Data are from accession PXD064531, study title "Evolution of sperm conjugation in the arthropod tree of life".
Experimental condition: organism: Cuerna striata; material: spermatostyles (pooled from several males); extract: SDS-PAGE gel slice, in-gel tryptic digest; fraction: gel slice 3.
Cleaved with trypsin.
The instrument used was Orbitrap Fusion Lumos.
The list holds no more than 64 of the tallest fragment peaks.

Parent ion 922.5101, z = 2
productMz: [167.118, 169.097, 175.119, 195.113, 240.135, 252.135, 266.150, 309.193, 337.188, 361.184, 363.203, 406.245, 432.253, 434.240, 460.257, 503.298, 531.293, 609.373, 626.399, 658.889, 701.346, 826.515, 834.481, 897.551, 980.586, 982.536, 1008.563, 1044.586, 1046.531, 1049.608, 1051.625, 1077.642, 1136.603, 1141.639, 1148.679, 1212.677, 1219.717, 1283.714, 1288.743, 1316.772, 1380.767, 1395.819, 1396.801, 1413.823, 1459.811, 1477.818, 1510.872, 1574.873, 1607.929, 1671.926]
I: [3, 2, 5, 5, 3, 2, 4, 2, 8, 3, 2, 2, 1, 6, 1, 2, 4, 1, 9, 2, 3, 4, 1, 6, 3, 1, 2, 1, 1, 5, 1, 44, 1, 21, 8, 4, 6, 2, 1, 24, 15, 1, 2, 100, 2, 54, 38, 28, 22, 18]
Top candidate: ATPPPPAAPM[Oxidation]ASIPVAAIR
Reliability: firm, 99%
Chemical formula: C83H138N22O23S; Precursor mass error: +1.7 ppm; Explained intensity: 91%; Bond coverage: 12 of 18; From protein: Dihydrolipoyllysine-residue succinyltransferase component of 2-oxoglutarate dehydrogenase complex, mitochondrial (g.42201, A0A1B6GT63); Position in protein: 208-226; Measured neutral mass: 1843.006 Da; Order not fixed by the main ion series: A1-T2, S12-I13, P14-I18
Labelled peaks:
ion	m/z
y1	175.119
int(PAA)	240.135
b3-H2O	252.135
int(PPA)	266.150
int(PPAA)	337.188
int(PPPA)	363.203
int(PPPAA)	434.240
int(PPPPA)	460.257
int(PPPPAA)	531.293
y6-NH3	609.373
y6	626.399
y8	826.515
y9	897.551
y10-CH4SO	980.586
y10	1044.586
y11-CH4SO	1077.642
y11	1141.639
y12-CH4SO	1148.679
y12	1212.677
y13-CH4SO	1219.717
y13	1283.714
y14-CH4SO	1316.772
y14	1380.767
y15-CH4SO	1413.823
y15-H2O	1459.811
y15	1477.818
y16-CH4SO	1510.872
y16	1574.873
y17-CH4SO	1607.929
y17	1671.926